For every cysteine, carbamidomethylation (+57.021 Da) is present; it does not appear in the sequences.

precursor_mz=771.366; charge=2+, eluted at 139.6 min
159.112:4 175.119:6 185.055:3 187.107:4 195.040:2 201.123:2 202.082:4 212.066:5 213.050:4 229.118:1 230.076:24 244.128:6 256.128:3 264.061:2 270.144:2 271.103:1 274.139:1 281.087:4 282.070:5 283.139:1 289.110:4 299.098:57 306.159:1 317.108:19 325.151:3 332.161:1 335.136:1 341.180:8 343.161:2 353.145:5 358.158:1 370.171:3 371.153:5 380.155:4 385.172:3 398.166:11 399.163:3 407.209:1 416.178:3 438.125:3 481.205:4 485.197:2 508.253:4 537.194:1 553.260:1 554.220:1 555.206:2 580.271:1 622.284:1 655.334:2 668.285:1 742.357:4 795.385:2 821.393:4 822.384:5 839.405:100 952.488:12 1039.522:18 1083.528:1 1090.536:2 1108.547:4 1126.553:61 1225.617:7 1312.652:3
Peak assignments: 175.119 y1 +R, 306.159 y2 +M, 407.209 y3 +T, 508.253 y4 +T, 742.357 y6 +SF, 839.405 y7 +P, 952.488 y8 +L, 1039.522 y9 +S, 1126.553 y10 +S, 1225.617 y11 +V, 1312.652 y12 +S, 230.076 b2 +DN, 317.108 b3 +S, 416.178 b4 +V, 821.393 y7-H2O, 822.384 y7-NH3, 1108.547 y10-H2O, 212.066 b2-H2O, 213.050 b2-NH3, 299.098 b3-H2O, 398.166 b4-H2O, 485.197 b5-H2O, 202.082 a2, 289.110 a3, 159.112 int SV-CO, 187.107 int SV, 201.123 int SL, 256.128 int SVS-H2O, 274.139 int SVS, 332.161 int PSF
Match: DNSVSSLPSFTTMR
Confidence in the match: 0.99
Formula: C64H104N18O24S
Bonds covered: 11 of 13
Precursor neutral mass: 1540.717 Da

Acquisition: Experimental condition: organism: Trichodesmium; material: colonies of mixed morphology; setting: open ocean surface, subtropical Atlantic; extract: SDS protein extract, tryptic digest. Protease for the digest: trypsin. Spectra from Q Exactive HF.